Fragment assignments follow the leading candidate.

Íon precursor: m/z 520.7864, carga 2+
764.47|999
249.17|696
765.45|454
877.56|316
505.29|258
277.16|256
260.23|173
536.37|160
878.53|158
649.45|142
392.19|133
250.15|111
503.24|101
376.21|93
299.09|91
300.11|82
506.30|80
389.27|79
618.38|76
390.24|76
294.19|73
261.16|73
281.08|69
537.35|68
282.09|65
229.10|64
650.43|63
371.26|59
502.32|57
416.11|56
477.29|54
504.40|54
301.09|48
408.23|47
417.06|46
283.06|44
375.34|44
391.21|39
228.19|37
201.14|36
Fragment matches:
m/z 764.47: y6
m/z 249.17: a2
m/z 765.45: y6 iso1
m/z 877.56: y7
m/z 505.29: b4
m/z 277.16: b2
m/z 260.23: y2
m/z 536.37: y4
m/z 878.53: y7 iso1
m/z 649.45: y5
m/z 392.19: b3
m/z 506.30: b4 iso1
m/z 389.27: y3
m/z 537.35: y4 iso1
m/z 650.43: y5 iso1
m/z 371.26: y3-H2O
m/z 477.29: a4
Likeliest peptide: YLDIFEIK
Match confidence: near certain, 99%
Modified residues: none | Chemical formula: C51H77N9O14 | Precursor mass error: -0.7 ppm | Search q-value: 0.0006 | Precursor neutral mass: 1039.558 Da | Residues whose order the peaks leave open: I7-K8

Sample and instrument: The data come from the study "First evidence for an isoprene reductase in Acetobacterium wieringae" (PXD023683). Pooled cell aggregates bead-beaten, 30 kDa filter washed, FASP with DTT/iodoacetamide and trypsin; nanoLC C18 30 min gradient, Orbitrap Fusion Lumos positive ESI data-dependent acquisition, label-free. Experimental condition: organism: enrichment culture (Acetobacterium wieringae and Comamonas sp.); material: cells; medium: H2/bicarbonate minimal medium; treatment: no isoprene; time: 10 days. Protease: trypsin. Instrument and fragmentation method: Orbitrap Fusion Lumos, HCD. Expect fragment mass errors of up to 0.5 m/z.